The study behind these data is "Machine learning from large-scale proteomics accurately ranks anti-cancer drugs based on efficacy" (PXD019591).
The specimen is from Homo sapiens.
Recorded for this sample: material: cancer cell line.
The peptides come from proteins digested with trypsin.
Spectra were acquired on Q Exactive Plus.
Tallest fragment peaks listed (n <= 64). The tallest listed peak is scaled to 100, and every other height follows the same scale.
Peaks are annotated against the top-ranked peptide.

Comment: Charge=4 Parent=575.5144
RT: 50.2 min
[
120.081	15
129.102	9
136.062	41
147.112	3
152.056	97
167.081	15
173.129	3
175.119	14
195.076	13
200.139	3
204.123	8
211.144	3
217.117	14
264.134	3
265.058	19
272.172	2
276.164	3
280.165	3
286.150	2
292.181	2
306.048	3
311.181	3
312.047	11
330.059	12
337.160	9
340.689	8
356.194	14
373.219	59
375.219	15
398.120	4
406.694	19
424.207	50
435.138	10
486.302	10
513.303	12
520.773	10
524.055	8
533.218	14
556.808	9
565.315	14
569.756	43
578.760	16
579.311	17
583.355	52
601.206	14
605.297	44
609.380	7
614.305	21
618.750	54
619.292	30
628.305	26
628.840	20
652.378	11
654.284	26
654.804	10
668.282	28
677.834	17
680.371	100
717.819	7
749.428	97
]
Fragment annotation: 175.119 y1, 276.164 y2, 373.219 y3, 486.302 y4, 583.355 y5, 292.181 y5^2+, 424.207 y7^2+, 286.150 b2, 356.194 y3-NH3, 652.378 y6-H3PO4, 749.428 y7-H3PO4, 375.219 y7-H3PO4^2+, 435.138 b3-H2O, 533.218 b8-H2O^2+, 578.760 b10-H3PO4^2+, 618.750 b10-H2O^2+, 628.305 b11-H3PO4^2+, 668.282 b11-H2O^2+, 677.834 b12-H3PO4^2+, 717.819 b12-H2O^2+, 211.144 PL internal, 265.058 S(+79.97)P internal
Top candidate: ERS(+79.97)PS(+79.97)PLRGNVVPS(+79.97)PLPTR
Confidence: 90%
Modifications: phosphorylation on S3, phosphorylation on S5 and phosphorylation on S14; Chemical formula: C89H154N29O36P3; Cleavages seen: 7 of 18; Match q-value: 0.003; Protein: Calcium-regulated heat-stable protein 1 (CARHSP1, Q9Y2V2); Protein positions: 28-46; Organism: Homo sapiens; Measured neutral mass: 2298.028 Da; Stretches of unproven order: E1-R2, S3-V12, P13-S14